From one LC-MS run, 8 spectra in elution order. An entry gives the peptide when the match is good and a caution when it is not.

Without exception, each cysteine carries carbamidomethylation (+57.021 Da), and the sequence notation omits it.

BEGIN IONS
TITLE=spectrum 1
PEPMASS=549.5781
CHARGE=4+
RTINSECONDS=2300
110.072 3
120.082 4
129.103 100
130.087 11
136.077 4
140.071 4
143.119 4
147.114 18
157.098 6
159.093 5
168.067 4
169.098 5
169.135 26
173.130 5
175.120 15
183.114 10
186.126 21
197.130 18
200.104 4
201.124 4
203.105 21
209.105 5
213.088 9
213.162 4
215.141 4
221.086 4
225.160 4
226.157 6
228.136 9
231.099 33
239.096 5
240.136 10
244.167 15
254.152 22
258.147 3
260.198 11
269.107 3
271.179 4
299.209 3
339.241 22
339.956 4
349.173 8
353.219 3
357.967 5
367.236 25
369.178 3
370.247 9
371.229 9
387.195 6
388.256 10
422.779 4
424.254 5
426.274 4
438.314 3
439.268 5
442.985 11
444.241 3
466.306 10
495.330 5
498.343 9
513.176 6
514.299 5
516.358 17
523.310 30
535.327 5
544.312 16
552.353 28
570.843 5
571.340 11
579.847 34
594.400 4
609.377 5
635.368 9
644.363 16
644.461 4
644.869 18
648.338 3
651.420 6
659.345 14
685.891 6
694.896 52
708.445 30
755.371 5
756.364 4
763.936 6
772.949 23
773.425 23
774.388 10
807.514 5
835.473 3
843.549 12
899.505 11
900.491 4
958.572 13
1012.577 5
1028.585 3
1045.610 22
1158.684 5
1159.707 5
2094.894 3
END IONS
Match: GKPVGLVGVTELSDAQKKQLK
Conf.: very high
Modifications: none; Precursor error: +6.7 ppm; Backbone bonds with an ion: 16 of 20; Protein match: SURP and G-patch domain-containing protein 1 (SUGP1, Q8IWZ8); Residues: 426-446
Fragment ions: 147.114 -> y1, 260.198 -> y2, 388.256 -> y3, 516.358 -> y4, 644.461 -> y5, 843.549 -> y7, 958.572 -> y8, 1045.610 -> y9, 523.310 -> y9++, 1158.684 -> y10, 579.847 -> y10++, 644.363 -> y11++, 694.896 -> y12++, 772.949 -> y14++, 186.126 -> b2, 439.268 -> b5, 552.353 -> b6, 651.420 -> b7, 708.445 -> b8, 807.514 -> b9, 129.103 -> y1-H2O, 130.087 -> y1-NH3, 370.247 -> y3-H2O, 371.229 -> y3-NH3, 498.343 -> y4-H2O, 1028.585 -> y9-NH3, 514.299 -> y9-H2O++, 570.843 -> y10-H2O++, 571.340 -> y10-NH3++, 635.368 -> y11-H2O++, 685.891 -> y12-H2O++, 763.936 -> y14-H2O++, 169.098 -> b2-NH3, 183.114 -> b4-NH3++, 535.327 -> b6-NH3, 157.098 -> int. VG, 169.135 -> int. PV-CO, 173.130 -> int. VT-CO, 197.130 -> int. PV, 200.104 -> int. AQ, 201.124 -> int. VT, 203.105 -> int. TE-CO, 213.088 -> int. TE-H2O, 213.162 -> int. LV, 226.157 -> int. KP, 231.099 -> int. TE, 240.136 -> int. GVT-H2O, 254.152 -> int. PVG, 258.147 -> int. GVT, 367.236 -> int. PVGL, 466.306 -> int. PVGLV, 644.869 -> y11++ isotope

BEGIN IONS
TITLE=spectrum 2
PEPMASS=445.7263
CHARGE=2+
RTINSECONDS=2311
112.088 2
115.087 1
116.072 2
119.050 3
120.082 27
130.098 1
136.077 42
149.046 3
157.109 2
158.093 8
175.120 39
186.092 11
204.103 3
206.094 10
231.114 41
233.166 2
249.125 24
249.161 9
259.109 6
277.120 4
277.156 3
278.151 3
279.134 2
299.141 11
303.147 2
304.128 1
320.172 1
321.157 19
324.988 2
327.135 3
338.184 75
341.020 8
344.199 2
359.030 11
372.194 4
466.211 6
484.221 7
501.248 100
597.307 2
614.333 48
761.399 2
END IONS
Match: EFLYYR
Conf.: very high
Modifications: none; Precursor error: +5.2 ppm; Backbone bonds with an ion: 5 of 5; Protein match: SURP and G-patch domain-containing protein 1 (SUGP1, Q8IWZ8); Residues: 230-235
Fragment ions: 175.120 -> y1, 338.184 -> y2, 501.248 -> y3, 614.333 -> y4, 761.399 -> y5, 277.120 -> b2, 157.109 -> y1-H2O, 158.093 -> y1-NH3, 320.172 -> y2-H2O, 321.157 -> y2-NH3, 484.221 -> y3-NH3, 597.307 -> y4-NH3, 259.109 -> b2-H2O, 372.194 -> b3-H2O, 249.125 -> a2, 249.161 -> int. LY-CO, 277.156 -> int. LY, 299.141 -> int. YY-CO, 327.135 -> int. YY, 112.088 -> immonium R-NH3, 120.082 -> immonium F, 136.077 -> immonium Y

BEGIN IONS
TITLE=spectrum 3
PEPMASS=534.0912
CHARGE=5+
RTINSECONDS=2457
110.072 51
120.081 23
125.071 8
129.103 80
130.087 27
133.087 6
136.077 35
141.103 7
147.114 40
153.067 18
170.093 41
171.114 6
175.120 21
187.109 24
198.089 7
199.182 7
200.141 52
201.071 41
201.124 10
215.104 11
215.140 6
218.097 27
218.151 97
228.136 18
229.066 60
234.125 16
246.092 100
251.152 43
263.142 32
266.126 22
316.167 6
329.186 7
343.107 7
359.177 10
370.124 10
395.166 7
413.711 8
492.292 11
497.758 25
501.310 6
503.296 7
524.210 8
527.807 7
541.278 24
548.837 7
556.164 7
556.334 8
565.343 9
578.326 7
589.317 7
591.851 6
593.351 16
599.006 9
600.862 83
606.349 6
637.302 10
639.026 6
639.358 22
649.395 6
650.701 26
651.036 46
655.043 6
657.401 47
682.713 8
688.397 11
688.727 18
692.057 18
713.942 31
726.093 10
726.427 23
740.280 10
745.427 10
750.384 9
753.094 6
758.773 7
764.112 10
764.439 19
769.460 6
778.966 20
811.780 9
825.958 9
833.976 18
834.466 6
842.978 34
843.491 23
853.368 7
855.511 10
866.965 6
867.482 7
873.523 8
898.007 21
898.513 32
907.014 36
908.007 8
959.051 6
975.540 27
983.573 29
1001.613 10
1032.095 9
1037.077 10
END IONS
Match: MNMNILHQEELIAQKKREIEAK
Conf.: very high
Modifications: none; Precursor error: +5.7 ppm; Backbone bonds with an ion: 17 of 21; Protein match: SURP and G-patch domain-containing protein 1 (SUGP1, Q8IWZ8); Residues: 28-49
Fragment ions: 147.114 -> y1, 218.151 -> y2, 589.317 -> y5, 745.427 -> y6, 873.523 -> y7, 1001.613 -> y8, 501.310 -> y8++, 565.343 -> y9++, 600.862 -> y10++, 657.401 -> y11++, 713.942 -> y12++, 842.978 -> y14++, 907.014 -> y15++, 975.540 -> y16++, 650.701 -> y16+++, 1032.095 -> y17++, 688.397 -> y17+++, 726.093 -> y18+++, 764.112 -> y19+++, 246.092 -> b2, 129.103 -> y1-H2O, 130.087 -> y1-NH3, 200.141 -> y2-H2O, 201.124 -> y2-NH3, 329.186 -> y3-H2O, 855.511 -> y7-H2O, 556.334 -> y9-H2O++, 591.851 -> y10-H2O++, 769.460 -> y13-H2O++, 833.976 -> y14-H2O++, 834.466 -> y14-NH3++, 898.007 -> y15-H2O++, 898.513 -> y15-NH3++, 229.066 -> b2-NH3, 218.097 -> a2, 228.136 -> int. NI, 251.152 -> int. LH, 266.126 -> int. HQ, 359.177 -> int. MNI, 492.292 -> int. ILHQ, 524.210 -> int. HQEE, 110.072 -> immonium H, 651.036 -> y16+++ isotope, 688.727 -> y17+++ isotope, 726.427 -> y18+++ isotope

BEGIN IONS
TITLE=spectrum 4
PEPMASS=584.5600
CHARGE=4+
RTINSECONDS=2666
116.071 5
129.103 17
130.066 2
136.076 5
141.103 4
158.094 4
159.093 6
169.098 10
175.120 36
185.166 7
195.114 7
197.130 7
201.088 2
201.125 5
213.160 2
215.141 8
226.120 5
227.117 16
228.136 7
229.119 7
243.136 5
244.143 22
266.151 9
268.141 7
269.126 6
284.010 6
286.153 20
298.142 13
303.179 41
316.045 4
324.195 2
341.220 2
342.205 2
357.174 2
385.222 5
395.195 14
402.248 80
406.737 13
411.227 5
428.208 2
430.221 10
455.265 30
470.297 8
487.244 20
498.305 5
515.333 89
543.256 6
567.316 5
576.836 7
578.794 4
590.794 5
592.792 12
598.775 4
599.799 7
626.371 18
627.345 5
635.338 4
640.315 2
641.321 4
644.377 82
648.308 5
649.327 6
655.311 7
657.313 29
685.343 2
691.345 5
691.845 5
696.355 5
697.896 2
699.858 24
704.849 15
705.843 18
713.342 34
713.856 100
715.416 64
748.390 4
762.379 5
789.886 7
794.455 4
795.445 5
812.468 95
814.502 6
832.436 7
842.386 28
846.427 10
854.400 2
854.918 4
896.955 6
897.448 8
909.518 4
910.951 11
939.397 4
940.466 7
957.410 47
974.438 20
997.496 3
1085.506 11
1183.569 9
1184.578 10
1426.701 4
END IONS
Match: SRWGPEEDKVELPPAELVQR
Conf.: very high
Modifications: none; Precursor error: +6.0 ppm; Backbone bonds with an ion: 17 of 19; Protein match: SURP and G-patch domain-containing protein 1 (SUGP1, Q8IWZ8); Residues: 385-404
Fragment ions: 175.120 -> y1, 303.179 -> y2, 402.248 -> y3, 515.333 -> y4, 644.377 -> y5, 715.416 -> y6, 812.468 -> y7, 406.737 -> y7++, 909.518 -> y8, 455.265 -> y8++, 244.143 -> b2, 430.221 -> b3, 487.244 -> b4, 713.342 -> b6, 357.174 -> b6++, 842.386 -> b7, 957.410 -> b8, 1085.506 -> b9, 543.256 -> b9++, 1184.578 -> b10, 592.792 -> b10++, 657.313 -> b11++, 1426.701 -> b12, 713.856 -> b12++, 762.379 -> b13++, 846.427 -> b15++, 910.951 -> b16++, 158.094 -> y1-NH3, 286.153 -> y2-NH3, 385.222 -> y3-NH3, 498.305 -> y4-NH3, 626.371 -> y5-H2O, 627.345 -> y5-NH3, 794.455 -> y7-H2O, 795.445 -> y7-NH3, 227.117 -> b2-NH3, 939.397 -> b8-H2O, 648.308 -> b11-H2O++, 704.849 -> b12-H2O++, 685.343 -> a6, 141.103 -> int. PA-CO, 169.098 -> int. PA, 185.166 -> int. LV-CO, 195.114 -> int. PP, 201.088 -> int. AE, 201.125 -> int. VE-CO, 213.160 -> int. LV, 215.141 -> int. EL-CO, 228.136 -> int. VQ, 229.119 -> int. VE, 243.136 -> int. EL, 266.151 -> int. PPA, 298.142 -> int. PAE, 324.195 -> int. VEL-H2O, 341.220 -> int. LVQ, 342.205 -> int. VEL, 395.195 -> int. PPAE, 411.227 -> int. PAEL, 470.297 -> int. KVEL, 159.093 -> immonium W

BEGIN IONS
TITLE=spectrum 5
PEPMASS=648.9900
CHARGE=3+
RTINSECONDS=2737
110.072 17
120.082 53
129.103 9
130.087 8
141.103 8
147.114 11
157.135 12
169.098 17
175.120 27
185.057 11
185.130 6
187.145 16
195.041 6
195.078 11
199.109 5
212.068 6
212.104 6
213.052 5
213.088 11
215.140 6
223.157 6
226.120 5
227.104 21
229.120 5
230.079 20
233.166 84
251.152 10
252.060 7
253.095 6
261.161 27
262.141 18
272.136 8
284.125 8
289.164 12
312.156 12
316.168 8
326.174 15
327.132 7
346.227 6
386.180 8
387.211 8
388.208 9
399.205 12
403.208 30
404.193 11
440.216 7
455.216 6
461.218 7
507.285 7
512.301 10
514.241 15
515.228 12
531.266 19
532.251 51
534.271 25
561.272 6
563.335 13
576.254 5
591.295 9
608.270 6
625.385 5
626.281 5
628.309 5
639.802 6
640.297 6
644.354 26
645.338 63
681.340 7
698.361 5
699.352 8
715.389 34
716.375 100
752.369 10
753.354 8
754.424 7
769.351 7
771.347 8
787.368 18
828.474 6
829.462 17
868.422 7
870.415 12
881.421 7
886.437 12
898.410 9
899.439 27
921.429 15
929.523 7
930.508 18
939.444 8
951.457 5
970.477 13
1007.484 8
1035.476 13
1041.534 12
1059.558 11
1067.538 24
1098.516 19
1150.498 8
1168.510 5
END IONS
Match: FIADGGPEVETIALQ(deam)NNR
Conf.: moderate
Alternatives: FIADGGPEVETIALQN(deam)NR - very low
Protein match: SURP and G-patch domain-containing protein 1 (SUGP1, Q8IWZ8); Residues: 273-290
Fragment ions, taking the likeliest candidate: 175.120 -> y1, 289.164 -> y2, 403.208 -> y3, 532.251 -> y4, 645.338 -> y5, 716.375 -> y6, 829.462 -> y7, 930.508 -> y8, 1059.558 -> y9, 261.161 -> b2, 561.272 -> b6, 787.368 -> b8, 886.437 -> b9, 272.136 -> y2-NH3, 386.180 -> y3-NH3, 514.241 -> y4-H2O, 515.228 -> y4-NH3, 628.309 -> y5-NH3, 699.352 -> y6-NH3, 1041.534 -> y9-H2O, 769.351 -> b8-H2O, 868.422 -> b9-H2O, 1098.516 -> b11-H2O, 233.166 -> a2, 157.135 -> int. IA-CO, 185.130 -> int. IA, 187.145 -> int. TI-CO, 199.109 -> int. PE-CO, 212.104 -> int. GGP, 215.140 -> int. TI, 227.104 -> int. PE, 229.120 -> int. EV, 230.079 -> int. DGG, 284.125 -> int. GPE, 326.174 -> int. PEV, 327.132 -> int. DGGP, 455.216 -> int. PEVE, 120.082 -> immonium F

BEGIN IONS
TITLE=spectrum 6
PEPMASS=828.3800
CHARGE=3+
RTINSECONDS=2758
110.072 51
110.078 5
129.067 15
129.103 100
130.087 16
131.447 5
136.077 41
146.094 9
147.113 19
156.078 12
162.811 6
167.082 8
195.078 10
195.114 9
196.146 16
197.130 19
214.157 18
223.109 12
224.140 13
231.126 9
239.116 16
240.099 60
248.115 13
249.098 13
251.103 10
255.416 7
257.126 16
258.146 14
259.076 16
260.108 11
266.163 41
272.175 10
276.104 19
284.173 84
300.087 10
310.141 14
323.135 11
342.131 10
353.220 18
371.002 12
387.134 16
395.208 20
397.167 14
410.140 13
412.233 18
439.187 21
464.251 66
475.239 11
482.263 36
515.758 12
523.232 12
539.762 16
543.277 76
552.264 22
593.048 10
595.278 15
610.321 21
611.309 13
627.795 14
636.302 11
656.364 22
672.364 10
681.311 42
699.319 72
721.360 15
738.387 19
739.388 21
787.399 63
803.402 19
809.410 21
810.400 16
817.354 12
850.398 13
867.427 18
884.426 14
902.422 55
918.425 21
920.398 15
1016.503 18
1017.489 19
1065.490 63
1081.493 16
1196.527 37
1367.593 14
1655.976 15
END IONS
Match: QLKEQQEM(ox)QQMYDMIMQHK
Conf.: high
Modifications: oxidation on M8; Precursor error: +2.8 ppm; Backbone bonds with an ion: 9 of 18; Protein match: SURP and G-patch domain-containing protein 1 (SUGP1, Q8IWZ8); Residues: 444-462
Fragment ions: 147.113 -> y1, 284.173 -> y2, 412.233 -> y3, 543.277 -> y4, 656.364 -> y5, 787.399 -> y6, 902.422 -> y7, 1065.490 -> y8, 1196.527 -> y9, 129.103 -> y1-H2O, 130.087 -> y1-NH3, 266.163 -> y2-H2O, 395.208 -> y3-NH3, 884.426 -> y7-H2O, 224.140 -> b2-H2O, 353.220 -> b3-NH3, 482.263 -> b4-NH3, 610.321 -> b5-NH3, 738.387 -> b6-NH3, 867.427 -> b7-NH3, 214.157 -> a2, 397.167 -> int. MQH, 410.140 -> int. MYD, 110.072 -> immonium H, 136.077 -> immonium Y

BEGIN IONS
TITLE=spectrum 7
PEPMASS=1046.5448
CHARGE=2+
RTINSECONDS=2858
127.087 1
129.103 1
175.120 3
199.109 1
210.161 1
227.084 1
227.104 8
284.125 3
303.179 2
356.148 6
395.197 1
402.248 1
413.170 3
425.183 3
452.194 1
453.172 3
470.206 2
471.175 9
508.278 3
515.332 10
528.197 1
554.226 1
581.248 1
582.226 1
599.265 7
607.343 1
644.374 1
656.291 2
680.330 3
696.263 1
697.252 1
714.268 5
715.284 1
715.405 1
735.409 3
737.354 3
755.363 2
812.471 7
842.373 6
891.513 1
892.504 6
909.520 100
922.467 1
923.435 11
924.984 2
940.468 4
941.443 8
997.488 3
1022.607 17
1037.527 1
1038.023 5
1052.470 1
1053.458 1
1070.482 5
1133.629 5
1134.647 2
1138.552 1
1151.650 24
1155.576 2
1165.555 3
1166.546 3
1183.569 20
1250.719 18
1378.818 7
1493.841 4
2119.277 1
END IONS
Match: WGPEEDKVELPPAELVQR
Conf.: very high
Modifications: none; Precursor error: +5.4 ppm; Backbone bonds with an ion: 14 of 17; Protein match: SURP and G-patch domain-containing protein 1 (SUGP1, Q8IWZ8); Residues: 387-404
Fragment ions: 175.120 -> y1, 303.179 -> y2, 402.248 -> y3, 515.332 -> y4, 644.374 -> y5, 812.471 -> y7, 909.520 -> y8, 1022.607 -> y9, 1151.650 -> y10, 1250.719 -> y11, 1378.818 -> y12, 1493.841 -> y13, 924.984 -> y16++, 470.206 -> b4, 714.268 -> b6, 842.373 -> b7, 941.443 -> b8, 1070.482 -> b9, 1183.569 -> b10, 891.513 -> y8-H2O, 1133.629 -> y10-H2O, 452.194 -> b4-H2O, 696.263 -> b6-H2O, 923.435 -> b8-H2O, 1052.470 -> b9-H2O, 1053.458 -> b9-NH3, 1165.555 -> b10-H2O, 1166.546 -> b10-NH3, 680.330 -> b12-H2O++, 1155.576 -> a10, 1038.023 -> p-NH3++, 199.109 -> int. PE-CO, 227.104 -> int. PE, 284.125 -> int. GPE, 356.148 -> int. PEE, 395.197 -> int. PPAE, 413.170 -> int. GPEE, 471.175 -> int. PEED, 508.278 -> int. PPAEL

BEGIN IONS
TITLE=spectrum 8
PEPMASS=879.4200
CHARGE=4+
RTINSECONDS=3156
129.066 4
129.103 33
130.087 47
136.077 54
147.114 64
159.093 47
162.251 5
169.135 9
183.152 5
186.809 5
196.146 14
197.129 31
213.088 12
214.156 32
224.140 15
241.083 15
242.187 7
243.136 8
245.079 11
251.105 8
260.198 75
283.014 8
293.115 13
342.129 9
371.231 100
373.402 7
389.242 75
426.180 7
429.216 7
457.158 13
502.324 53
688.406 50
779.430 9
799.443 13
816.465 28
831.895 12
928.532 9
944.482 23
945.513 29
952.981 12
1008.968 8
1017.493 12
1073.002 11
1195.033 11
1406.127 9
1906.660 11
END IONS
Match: QLPVAHRPSVFQSPDEDEEEDYEQWLEIK selected as M+1
Conf.: moderate
Alternatives: QLPVAHRPSVFQ(deam)SPDEDEEEDYEQWLEIK - very low
Protein match: SURP and G-patch domain-containing protein 1 (SUGP1, Q8IWZ8); Residues: 151-179
Fragment ions, taking the likeliest candidate: 147.114 -> y1, 260.198 -> y2, 389.242 -> y3, 502.324 -> y4, 688.406 -> y5, 816.465 -> y6, 945.513 -> y7, 129.103 -> y1-H2O, 130.087 -> y1-NH3, 242.187 -> y2-H2O, 371.231 -> y3-H2O, 799.443 -> y6-NH3, 224.140 -> b2-H2O, 1073.002 -> b19-NH3++, 1195.033 -> b21-NH3++, 214.156 -> a2, 169.135 -> int. PV-CO, 197.129 -> int. PV, 213.088 -> int. PD, 243.136 -> int. LE, 245.079 -> int. DE, 293.115 -> int. YE, 342.129 -> int. PDE, 429.216 -> int. WLE, 457.158 -> int. PDED, 136.077 -> immonium Y, 159.093 -> immonium W

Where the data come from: Sampled organism(s): Homo sapiens. Proteins were subjected to digestion with trypsin. Fragmentation by HCD.